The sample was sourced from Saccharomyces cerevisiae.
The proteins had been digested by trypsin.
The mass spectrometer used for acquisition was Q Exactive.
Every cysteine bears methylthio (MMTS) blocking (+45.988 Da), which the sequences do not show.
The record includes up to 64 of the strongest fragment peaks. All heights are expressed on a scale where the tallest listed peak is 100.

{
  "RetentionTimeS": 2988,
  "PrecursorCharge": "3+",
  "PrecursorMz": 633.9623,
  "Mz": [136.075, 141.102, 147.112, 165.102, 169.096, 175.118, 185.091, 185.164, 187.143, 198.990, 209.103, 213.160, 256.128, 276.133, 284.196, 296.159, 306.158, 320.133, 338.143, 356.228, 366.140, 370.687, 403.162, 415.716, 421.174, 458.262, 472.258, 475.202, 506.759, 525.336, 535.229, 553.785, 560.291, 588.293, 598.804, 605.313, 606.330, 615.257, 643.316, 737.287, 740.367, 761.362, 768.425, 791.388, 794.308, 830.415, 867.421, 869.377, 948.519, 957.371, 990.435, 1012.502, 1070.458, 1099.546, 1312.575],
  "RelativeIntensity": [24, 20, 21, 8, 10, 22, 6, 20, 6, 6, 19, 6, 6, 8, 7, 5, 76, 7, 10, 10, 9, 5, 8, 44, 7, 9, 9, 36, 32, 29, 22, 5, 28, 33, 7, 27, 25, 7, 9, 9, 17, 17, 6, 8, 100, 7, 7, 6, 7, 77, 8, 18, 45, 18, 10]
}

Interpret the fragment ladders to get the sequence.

Precursor record: m/z 633.9623 | charge 3+ | neutral mass 1898.865 Da.

y ions: C-terminus first, starting mass water plus a proton (19.018):
y1 175.118: +156.100 = R
y2 306.158: +131.040 = M
y4 535.229: +229.071 = a gap (could be D + N, in either order)
y6 737.287: +202.058 = a gap (could be A + M, or D + S, in either order)
y7 794.308: +57.021 = G
y8 957.371: +163.063 = Y
y9 1070.458: +113.087 = L/I
From the final y ion to the full peptide (MH+): 829.41 = an unresolved gap

Start at 1.007 (a proton) and follow the b series from the N-terminus:
b2 209.103: +208.096 = a gap (could be A + H, in either order)
b3 338.143: +129.040 = E
b4 475.202: +137.059 = H
b5 588.293: +113.091 = L/I
b? 830.415: +242.122 = a gap (could be E + L/I, or K + N, in either order)

Result: {208.096}EHL{242.122}LYG{202.058}{229.071}MR, incomplete where a mass is shown. Read L as L or I.

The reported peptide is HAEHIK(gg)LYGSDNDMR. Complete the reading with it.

HA weighs 208.096, for the gap of 208.096.
K(gg) weighs 242.138, for the gap of 242.122.
SD weighs 202.059, for the gap of 202.058.
ND weighs 229.070, for the gap of 229.071.
The whole peptide comes to 1898.869 Da, against 1898.865 measured.

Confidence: 0.90
Peaks accounted for: 175.118: y1, 306.158: y2, 535.229: y4, 737.287: y6, 794.308: y7, 957.371: y8, 1070.458: y9, 1312.575: y10, 209.103: b2, 338.143: b3, 475.202: b4, 588.293: b5, 830.415: b6, 415.716: b6++, 472.258: b7++, 553.785: b8++, 320.133: b3-H2O, 560.291: a5, 356.228: internal IK(gg), 136.075: immonium Y